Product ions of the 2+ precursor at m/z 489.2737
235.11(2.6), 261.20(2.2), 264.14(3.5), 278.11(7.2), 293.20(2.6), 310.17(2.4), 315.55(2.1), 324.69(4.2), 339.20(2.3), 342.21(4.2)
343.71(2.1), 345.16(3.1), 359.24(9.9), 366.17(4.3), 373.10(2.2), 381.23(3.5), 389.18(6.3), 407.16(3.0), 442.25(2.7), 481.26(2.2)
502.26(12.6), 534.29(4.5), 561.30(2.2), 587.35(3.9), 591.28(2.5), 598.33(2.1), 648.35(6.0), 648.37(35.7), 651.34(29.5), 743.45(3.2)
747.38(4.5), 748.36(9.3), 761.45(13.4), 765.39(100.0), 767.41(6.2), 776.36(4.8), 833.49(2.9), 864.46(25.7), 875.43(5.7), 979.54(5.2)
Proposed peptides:
* LVNYEIAR - 0.99
Monoisotopic mass: 976.5342 Da
Matched intensity: 55%
Backbone bonds with an ion: 4 of 7
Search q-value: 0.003
Protein match: Aminopeptidase (CCNA_02933, A0A0H3CBT6)
Residues: 533-540
Measured neutral mass: 976.533 Da
Peptide ends: one end was not made by the enzyme
Stretches of unproven order: Y4-E5, I6-R8
Assigned peaks: 278.11 = int. NY; 310.17 = b3-NH3; 342.21 = y3-NH3; 359.24 = y3; 407.16 = int. NYE; 651.34 = y5; 747.38 = y6-H2O; 748.36 = y6-NH3; 765.39 = y6; 864.46 = y7

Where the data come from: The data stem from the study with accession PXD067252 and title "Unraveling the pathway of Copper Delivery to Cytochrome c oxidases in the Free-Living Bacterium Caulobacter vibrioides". Source organism: Caulobacter vibrioides NA1000. Sample details: strain: NA1000; material: whole cells. Protease for the digest: trypsin. The experiment used timsTOF Pro as its mass spectrometer.